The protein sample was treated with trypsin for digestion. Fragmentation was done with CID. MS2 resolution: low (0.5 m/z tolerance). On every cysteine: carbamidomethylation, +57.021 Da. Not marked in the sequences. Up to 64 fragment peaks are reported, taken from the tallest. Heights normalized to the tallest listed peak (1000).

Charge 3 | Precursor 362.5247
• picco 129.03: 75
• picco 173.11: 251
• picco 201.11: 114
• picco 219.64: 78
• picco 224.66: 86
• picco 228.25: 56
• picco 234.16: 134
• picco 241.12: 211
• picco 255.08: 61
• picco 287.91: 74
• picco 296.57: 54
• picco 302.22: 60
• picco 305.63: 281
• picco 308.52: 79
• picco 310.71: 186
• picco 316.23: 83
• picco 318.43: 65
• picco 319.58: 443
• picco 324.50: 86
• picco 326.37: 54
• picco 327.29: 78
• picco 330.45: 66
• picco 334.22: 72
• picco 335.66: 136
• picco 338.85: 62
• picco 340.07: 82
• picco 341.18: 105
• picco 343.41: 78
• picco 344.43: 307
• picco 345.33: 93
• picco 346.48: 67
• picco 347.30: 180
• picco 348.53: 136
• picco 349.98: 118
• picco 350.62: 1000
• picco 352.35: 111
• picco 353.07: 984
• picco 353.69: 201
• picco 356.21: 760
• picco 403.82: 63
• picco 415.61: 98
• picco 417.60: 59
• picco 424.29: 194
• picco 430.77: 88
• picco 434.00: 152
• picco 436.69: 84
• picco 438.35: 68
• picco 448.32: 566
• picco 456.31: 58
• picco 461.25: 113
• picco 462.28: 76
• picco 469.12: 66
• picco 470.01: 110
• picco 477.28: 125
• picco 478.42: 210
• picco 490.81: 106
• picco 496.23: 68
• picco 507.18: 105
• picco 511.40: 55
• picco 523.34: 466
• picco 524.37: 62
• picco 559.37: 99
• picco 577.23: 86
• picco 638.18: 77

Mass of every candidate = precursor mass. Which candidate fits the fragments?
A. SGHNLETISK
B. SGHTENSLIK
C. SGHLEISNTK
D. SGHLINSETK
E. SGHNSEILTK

Best fit: A

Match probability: 98%
Fragment annotation: y2 234.16, b6^2 319.58, y3 347.30, y4 448.32, y5 577.23, b6 638.18